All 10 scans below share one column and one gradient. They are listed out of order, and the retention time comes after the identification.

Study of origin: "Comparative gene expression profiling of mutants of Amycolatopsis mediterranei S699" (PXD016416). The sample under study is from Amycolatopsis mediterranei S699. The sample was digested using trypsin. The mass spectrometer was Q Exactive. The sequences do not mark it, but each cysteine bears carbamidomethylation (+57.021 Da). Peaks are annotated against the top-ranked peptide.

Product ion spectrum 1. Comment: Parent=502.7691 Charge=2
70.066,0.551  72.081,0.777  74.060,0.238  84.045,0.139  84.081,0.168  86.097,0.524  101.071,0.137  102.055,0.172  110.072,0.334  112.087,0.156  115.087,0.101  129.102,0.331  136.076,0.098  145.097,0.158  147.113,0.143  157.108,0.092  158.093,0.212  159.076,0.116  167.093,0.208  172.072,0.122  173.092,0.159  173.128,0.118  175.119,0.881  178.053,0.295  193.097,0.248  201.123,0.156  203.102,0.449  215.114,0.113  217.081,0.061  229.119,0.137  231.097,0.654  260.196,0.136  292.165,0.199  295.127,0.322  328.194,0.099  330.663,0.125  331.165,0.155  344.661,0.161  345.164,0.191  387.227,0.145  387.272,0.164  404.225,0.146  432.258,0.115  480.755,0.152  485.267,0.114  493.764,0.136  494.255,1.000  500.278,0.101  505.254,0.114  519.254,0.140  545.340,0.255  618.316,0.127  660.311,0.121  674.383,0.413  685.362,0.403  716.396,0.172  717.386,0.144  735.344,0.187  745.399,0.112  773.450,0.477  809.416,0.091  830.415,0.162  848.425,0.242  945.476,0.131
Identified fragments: y1 +R at 175.119, y4 +CLG at 505.254, y6 +TE at 735.344, y7 +L at 848.425, b4 at 500.278, b5 +C at 660.311, b5²⁺ at 330.663, b7 +LG at 830.415, y1-H2O at 157.108, y1-NH3 at 158.093, y2-NH3 at 215.114, y3-NH3 at 328.194, parent-H2O²⁺ at 493.764, parent-NH3²⁺ at 494.255, imm T at 74.060, imm E-H2O at 84.045, imm L/I at 86.097, imm E at 102.055, imm R-NH3 at 112.087
Leading candidate: RLTECLGR (confidence 0.99)
Likely also present: HAQHDVVVVDTAGR (3+, m/z 501.93): y4 at 404.225, y5 at 519.254, y6 at 618.316, y7 at 717.386
Retention time: 26.9 min

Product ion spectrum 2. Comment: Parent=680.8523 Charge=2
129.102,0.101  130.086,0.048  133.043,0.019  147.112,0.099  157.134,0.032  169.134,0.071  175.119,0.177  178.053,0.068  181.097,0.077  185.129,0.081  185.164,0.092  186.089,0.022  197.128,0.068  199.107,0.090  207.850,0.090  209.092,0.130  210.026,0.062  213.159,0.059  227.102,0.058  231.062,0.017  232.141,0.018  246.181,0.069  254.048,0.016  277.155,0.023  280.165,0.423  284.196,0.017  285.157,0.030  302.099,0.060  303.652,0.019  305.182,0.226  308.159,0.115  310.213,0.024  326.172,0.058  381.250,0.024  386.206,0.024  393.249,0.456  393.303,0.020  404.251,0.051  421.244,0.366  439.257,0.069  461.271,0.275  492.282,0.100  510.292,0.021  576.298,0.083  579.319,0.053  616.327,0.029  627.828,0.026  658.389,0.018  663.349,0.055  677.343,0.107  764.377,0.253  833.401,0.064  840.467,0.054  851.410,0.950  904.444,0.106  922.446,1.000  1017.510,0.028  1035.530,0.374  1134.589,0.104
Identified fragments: y1 +K at 147.112, y3 +GT at 305.182, y4 +V at 404.251, y5 +G at 461.271, y6 +D at 576.298, y7 +T at 677.343, y8 +S at 764.377, y9 +S at 851.410, y10 +A at 922.446, y11 +L at 1035.530, y12 +V at 1134.589, y13²⁺ +P at 616.327, b2 +EP at 227.102, b3 +V at 326.172, b4 +L at 439.257, b5 +A at 510.292, y1-H2O at 129.102, y1-NH3 at 130.086, y9-H2O at 833.401, y10-H2O at 904.444, b2-H2O at 209.092, b3-H2O at 308.159, b4-H2O at 421.244, b5-H2O at 492.282, b6-H2O at 579.319, a2 at 199.107, internal LA-CO at 157.134, internal PV-CO at 169.134, internal LA at 185.129, internal VL-CO at 185.164, internal PV at 197.128, internal VL at 213.159, internal VLA at 284.196, internal PVL at 310.213, internal PVLA at 381.250
Leading candidate: EPVLASSTDGVGTK (confidence 0.99)
Retention time: 31.5 min

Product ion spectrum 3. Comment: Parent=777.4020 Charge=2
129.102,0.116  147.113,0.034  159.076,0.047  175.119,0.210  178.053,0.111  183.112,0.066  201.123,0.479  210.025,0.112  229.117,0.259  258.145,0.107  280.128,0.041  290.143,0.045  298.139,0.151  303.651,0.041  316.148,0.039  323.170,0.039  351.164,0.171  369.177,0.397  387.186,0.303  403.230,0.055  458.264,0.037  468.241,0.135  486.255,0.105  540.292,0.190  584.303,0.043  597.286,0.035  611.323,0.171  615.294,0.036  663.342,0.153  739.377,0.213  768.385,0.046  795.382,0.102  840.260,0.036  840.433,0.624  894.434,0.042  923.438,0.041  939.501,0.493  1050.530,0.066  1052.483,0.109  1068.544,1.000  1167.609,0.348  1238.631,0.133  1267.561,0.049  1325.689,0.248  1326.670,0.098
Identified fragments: y1 +R at 175.119, y2 +D at 290.143, y3 +L at 403.230, y4 +H at 540.292, y5 +A at 611.323, y6 +Q at 739.377, y7 +T at 840.433, y8 +V at 939.501, y9 +E at 1068.544, y10 +V at 1167.609, y10²⁺ at 584.303, y11 +A at 1238.631, y12 +S at 1325.689, y12²⁺ at 663.342, b2 +EV at 229.117, b3 +S at 316.148, b4 +A at 387.186, b5 +V at 486.255, b6 +E at 615.294, y9-H2O at 1050.530, b3-H2O at 298.139, b4-H2O at 369.177, b5-H2O at 468.241, b6-H2O at 597.286, a2 at 201.123, parent-H2O²⁺ at 768.385, internal SA at 159.076, internal VSA at 258.145
Leading candidate: EVSAVEVTQAHLDR (confidence 0.99)
Retention time: 34.4 min

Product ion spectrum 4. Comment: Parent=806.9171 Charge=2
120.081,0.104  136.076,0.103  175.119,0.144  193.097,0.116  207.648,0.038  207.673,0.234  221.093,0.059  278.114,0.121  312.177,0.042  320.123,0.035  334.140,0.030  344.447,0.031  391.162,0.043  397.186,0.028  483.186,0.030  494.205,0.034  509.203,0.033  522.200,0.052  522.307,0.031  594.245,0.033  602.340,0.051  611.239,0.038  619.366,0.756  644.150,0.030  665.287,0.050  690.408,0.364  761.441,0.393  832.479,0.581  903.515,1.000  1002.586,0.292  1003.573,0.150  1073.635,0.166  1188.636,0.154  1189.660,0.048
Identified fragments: y1 +R at 175.119, y2 +H at 312.177, y4 +PL at 522.307, y5 +P at 619.366, y6 +A at 690.408, y7 +A at 761.441, y8 +A at 832.479, y9 +A at 903.515, y10 +V at 1002.586, y11 +A at 1073.635, y12 +D at 1188.636, b2 +GY at 221.093, b3 +G at 278.114, b6 +FDA at 611.239, y5-NH3 at 602.340, b5-H2O at 522.200, a2 at 193.097, internal GFD at 320.123, internal FDA at 334.140, internal GFDA at 391.162, internal YGFD at 483.186, imm F at 120.081, imm Y at 136.076
Leading candidate: GYGFDAVAAAAPPLHR (confidence 0.99)
Retention time: 42.6 min

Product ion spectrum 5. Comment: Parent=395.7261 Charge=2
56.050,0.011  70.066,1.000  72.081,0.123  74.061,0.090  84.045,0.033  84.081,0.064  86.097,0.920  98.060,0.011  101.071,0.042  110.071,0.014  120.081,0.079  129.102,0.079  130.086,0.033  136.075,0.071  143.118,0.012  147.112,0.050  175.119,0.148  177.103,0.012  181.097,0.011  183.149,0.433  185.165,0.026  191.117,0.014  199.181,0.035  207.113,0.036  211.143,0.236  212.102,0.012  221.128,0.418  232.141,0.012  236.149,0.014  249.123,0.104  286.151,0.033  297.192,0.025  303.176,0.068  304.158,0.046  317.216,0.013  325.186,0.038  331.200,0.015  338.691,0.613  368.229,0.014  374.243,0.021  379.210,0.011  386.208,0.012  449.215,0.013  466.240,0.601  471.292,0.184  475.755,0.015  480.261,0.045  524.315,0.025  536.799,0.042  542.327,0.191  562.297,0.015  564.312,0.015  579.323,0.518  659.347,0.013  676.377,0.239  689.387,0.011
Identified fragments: y1 +K at 147.112, y3 +GL at 317.216, y4 +G at 374.243, y5 +P at 471.292, y5²⁺ at 236.149, y6 +A at 542.327, y7 +F at 689.387, b2 +TF at 249.123, y1-H2O at 129.102, y1-NH3 at 130.086, a1 at 74.061, a2 at 221.128, internal PGG at 212.102, internal PGGL at 325.186, imm P at 70.066, imm K-NH3 at 84.081, imm L/I at 86.097, imm F at 120.081
Leading candidate: TFAPGGLK (confidence 0.99)
Retention time: 38.6 min

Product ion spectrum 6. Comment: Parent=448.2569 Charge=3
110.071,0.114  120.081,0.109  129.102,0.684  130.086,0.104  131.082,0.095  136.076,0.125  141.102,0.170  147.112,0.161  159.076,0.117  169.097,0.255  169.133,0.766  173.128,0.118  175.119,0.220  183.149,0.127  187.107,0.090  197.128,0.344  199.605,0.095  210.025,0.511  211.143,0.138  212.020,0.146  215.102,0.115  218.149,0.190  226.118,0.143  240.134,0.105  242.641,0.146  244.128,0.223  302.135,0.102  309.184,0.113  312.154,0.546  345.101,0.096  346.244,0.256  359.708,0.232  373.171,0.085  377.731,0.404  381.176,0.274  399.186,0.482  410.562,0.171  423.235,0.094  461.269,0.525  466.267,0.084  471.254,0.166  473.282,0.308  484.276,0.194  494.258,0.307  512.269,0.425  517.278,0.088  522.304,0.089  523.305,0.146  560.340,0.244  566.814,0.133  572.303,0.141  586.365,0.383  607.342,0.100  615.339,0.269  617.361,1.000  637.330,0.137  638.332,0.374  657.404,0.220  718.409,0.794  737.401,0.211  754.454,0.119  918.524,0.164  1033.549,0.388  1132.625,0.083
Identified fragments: y1 +K at 147.112, y2 +A at 218.149, y3 +K at 346.244, y4 +D at 461.269, y5 +V at 560.340, y6 +G at 617.361, y6²⁺ at 309.184, y7 +T at 718.409, y7²⁺ at 359.708, y9 +SI at 918.524, y10 +D at 1033.549, y10²⁺ at 517.278, y11 +V at 1132.625, y11²⁺ at 566.814, y12²⁺ +P at 615.339, y12³⁺ at 410.562, b2 +IP at 211.143, b5 +VDS at 512.269, y1-H2O at 129.102, y1-NH3 at 130.086, b5-H2O at 494.258, b6-H2O at 607.342, a2 at 183.149, a5 at 484.276, internal VDS at 302.135, internal PVD at 312.154, internal PVDS at 399.186
Leading candidate: IPVDSITGVDKAK (confidence 0.99)
Likely also present: GTVDVTFR (2+, m/z 447.74): b2 at 159.076, y1 at 175.119, b4 at 373.171, y3 at 423.235, y4 at 522.304, y5 at 637.330
Retention time: 40.6 min

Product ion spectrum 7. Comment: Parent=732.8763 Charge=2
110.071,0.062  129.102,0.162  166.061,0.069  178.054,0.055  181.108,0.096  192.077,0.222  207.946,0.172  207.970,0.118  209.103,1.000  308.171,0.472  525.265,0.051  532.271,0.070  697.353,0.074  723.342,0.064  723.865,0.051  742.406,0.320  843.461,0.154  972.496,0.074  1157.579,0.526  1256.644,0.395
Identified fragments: y5 at 532.271, y7 +PL at 742.406, y8 +T at 843.461, y9 +E at 972.496, y11 +GQ at 1157.579, y12 +V at 1256.644, y13²⁺ +H at 697.353, b2 +AH at 209.103, b3 +V at 308.171, b7 at 723.342, y1-H2O at 129.102, a2 at 181.108, parent-H2O²⁺ at 723.865, internal PLGQE at 525.265, imm H at 110.071
Leading candidate: AHVGQETPLGQEAK (confidence 0.99)
Retention time: 27.1 min

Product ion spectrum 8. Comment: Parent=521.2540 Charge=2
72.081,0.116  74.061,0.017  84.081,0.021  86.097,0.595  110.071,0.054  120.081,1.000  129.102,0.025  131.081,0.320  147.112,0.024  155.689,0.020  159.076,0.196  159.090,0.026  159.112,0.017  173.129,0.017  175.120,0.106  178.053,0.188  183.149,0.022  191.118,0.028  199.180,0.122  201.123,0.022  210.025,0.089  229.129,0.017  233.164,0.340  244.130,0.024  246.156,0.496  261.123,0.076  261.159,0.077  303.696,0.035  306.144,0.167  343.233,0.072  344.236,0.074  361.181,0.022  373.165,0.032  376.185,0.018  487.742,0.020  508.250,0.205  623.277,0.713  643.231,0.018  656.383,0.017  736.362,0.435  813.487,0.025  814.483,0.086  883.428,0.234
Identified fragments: y1 +R at 175.120, y2 +A at 246.156, y3 +D at 361.181, y4 +F at 508.250, y5 +D at 623.277, y6 +I at 736.362, y7 +F at 883.428, b2 +SA at 159.076, b3 +F at 306.144, y2-NH3 at 229.129, a2 at 131.081, internal FI-CO at 233.164, internal FI at 261.159, internal FID at 376.185, imm L/I at 86.097, imm F at 120.081
Leading candidate: SAFIDFDAR (confidence 0.99)
Retention time: 42.4 min

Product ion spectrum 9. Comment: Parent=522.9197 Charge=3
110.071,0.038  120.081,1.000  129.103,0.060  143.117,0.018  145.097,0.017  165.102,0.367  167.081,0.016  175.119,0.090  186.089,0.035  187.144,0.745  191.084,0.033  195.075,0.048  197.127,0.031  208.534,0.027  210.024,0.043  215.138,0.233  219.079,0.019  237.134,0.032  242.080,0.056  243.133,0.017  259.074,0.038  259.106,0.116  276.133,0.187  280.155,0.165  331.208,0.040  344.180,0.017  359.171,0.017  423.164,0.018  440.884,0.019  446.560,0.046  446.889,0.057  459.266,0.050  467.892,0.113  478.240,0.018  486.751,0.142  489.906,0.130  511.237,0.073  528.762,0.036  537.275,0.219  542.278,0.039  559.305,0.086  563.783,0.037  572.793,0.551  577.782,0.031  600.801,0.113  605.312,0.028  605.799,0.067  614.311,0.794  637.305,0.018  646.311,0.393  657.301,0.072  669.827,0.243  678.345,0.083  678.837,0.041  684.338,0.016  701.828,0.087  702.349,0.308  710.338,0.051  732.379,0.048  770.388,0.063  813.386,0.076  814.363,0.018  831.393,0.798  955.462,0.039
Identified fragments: y1 +R at 175.119, y4 +NNR at 559.305, y4²⁺ at 280.155, y8²⁺ at 486.751, y9²⁺ +T at 537.275, y10²⁺ +A at 572.793, y11²⁺ +M[Oxidation] at 646.311, y12²⁺ +Q at 710.338, b2 +FQ at 276.133, b3 +M[Oxidation] at 423.164, y4-NH3 at 542.278, y5-NH3 at 657.301, y6-NH3 at 770.388, y8-NH3 at 955.462, y8-NH3²⁺ at 478.240, y9-NH3²⁺ at 528.762, y10-H2O²⁺ at 563.783, y11-CH4SO²⁺ at 614.311, y11-H2O²⁺ at 637.305, y12-CH4SO²⁺ at 678.345, y12-NH3²⁺ at 701.828, b2-NH3 at 259.106, b3-CH4SO at 359.171, internal GQ at 186.089, internal M[Oxidation]A-CO at 191.084, internal M[Oxidation]A at 219.079, imm F at 120.081
Leading candidate: FQM[Oxidation]ATGQLDNNRR (confidence 0.99)
Retention time: 32.1 min

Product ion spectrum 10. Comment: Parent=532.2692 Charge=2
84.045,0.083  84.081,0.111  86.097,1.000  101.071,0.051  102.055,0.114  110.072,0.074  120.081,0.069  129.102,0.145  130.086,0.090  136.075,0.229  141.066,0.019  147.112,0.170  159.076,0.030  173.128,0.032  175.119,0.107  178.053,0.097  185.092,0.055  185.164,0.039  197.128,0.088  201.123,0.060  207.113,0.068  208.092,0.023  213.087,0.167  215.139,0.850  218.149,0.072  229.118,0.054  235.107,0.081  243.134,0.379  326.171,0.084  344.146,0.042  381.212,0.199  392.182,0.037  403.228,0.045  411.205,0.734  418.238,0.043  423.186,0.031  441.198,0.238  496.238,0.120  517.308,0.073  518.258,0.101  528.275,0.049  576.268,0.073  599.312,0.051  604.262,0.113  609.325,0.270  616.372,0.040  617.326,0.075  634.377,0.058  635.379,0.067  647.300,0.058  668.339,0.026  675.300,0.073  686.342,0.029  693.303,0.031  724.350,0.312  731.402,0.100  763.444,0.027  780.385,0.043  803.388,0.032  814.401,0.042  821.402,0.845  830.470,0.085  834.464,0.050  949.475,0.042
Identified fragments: y1 +K at 147.112, y2 +A at 218.149, y3 +Y at 381.212, y4 +D at 496.238, y5 +L at 609.325, y6 +D at 724.350, y7 +P at 821.402, y7²⁺ at 411.205, b2 +LE at 243.134, y1-H2O at 129.102, y1-NH3 at 130.086, y2-NH3 at 201.123, y7-H2O at 803.388, a2 at 215.139, internal PD-CO at 185.092, internal PD at 213.087, internal DL at 229.118, internal PDL at 326.171, internal DLD at 344.146, internal LDY at 392.182, internal PDLD at 441.198, internal PDLDY at 604.262, internal PDLDYA at 675.300, imm E-H2O at 84.045, imm K-NH3 at 84.081, imm L/I at 86.097, imm E at 102.055, imm Y at 136.075
Leading candidate: LEPDLDYAK (confidence 0.99)
Likely also present: YAVDVVAATR (2+, m/z 532.79): y1 at 175.119, b2 at 235.107, y4 at 418.238, y5 at 517.308, y6 at 616.372, y7 at 731.402, y8 at 830.470
Retention time: 35.2 min